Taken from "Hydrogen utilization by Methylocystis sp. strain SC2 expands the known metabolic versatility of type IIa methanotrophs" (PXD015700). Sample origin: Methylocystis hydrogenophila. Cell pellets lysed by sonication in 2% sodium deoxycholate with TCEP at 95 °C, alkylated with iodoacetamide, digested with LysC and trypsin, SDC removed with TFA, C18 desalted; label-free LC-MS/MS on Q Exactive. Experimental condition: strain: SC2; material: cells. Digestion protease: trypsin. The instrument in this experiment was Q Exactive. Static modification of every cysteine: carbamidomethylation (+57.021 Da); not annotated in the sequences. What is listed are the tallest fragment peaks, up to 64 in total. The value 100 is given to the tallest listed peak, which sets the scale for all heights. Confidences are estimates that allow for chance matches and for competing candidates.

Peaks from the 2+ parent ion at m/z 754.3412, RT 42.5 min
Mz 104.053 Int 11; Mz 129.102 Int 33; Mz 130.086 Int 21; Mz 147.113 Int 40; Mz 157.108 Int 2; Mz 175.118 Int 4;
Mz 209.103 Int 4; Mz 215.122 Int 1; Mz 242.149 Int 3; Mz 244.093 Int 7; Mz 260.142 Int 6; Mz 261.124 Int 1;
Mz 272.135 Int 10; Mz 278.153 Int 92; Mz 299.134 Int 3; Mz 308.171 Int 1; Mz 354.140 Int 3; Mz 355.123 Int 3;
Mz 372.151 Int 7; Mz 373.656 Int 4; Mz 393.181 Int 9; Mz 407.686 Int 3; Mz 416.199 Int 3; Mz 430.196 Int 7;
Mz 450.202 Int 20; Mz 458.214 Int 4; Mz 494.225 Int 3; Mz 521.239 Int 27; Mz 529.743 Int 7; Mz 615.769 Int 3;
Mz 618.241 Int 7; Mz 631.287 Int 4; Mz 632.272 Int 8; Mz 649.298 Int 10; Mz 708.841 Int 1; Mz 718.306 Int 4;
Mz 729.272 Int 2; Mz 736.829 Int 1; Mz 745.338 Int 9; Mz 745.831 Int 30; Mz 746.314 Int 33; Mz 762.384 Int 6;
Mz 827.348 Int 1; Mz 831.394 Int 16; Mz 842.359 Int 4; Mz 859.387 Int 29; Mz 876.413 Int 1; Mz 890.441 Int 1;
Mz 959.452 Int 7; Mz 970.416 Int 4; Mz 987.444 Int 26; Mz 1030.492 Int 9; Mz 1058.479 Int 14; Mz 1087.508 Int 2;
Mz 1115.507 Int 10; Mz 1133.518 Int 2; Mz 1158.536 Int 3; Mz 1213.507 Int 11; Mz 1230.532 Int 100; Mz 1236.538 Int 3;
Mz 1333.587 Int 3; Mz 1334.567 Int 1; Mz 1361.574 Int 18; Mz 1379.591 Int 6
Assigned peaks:
147.11: y(1) +K
278.15: y(2) +M
393.18: y(3) +D
450.20: y(4) +G
521.24: y(5) +A
649.30: y(6) +Q
762.38: y(7) +I
890.44: y(8) +Q
1236.54: y(10) +WC
272.14: b(2) +RD
458.21: b(3) +W
618.24: b(4) +C
859.39: b(6) +QI
430.20: b(6)++
987.44: b(7) +Q
494.23: b(7)++
1058.48: b(8) +A
529.74: b(8)++
1115.51: b(9) +G
1230.53: b(10) +D
615.77: b(10)++
1361.57: b(11) +M
129.10: y(1)-H2O
130.09: y(1)-NH3
260.14: y(2)-H2O
261.12: y(2)-NH3
631.29: y(6)-H2O
632.27: y(6)-NH3
1334.57: y(11)-NH3
729.27: b(5)-NH3
842.36: b(6)-NH3
970.42: b(7)-NH3
1213.51: b(10)-NH3
831.39: a(6)
959.45: a(7)
1030.49: a(8)
1087.51: a(9)
745.34: precursor-H2O++
745.83: precursor-NH3++
242.15: int. QI
244.09: int. AGD
372.15: int. QAGD
104.05: imm(M)
Candidate sequences:
1. RDWCQIQAGDMK (confidence 99%)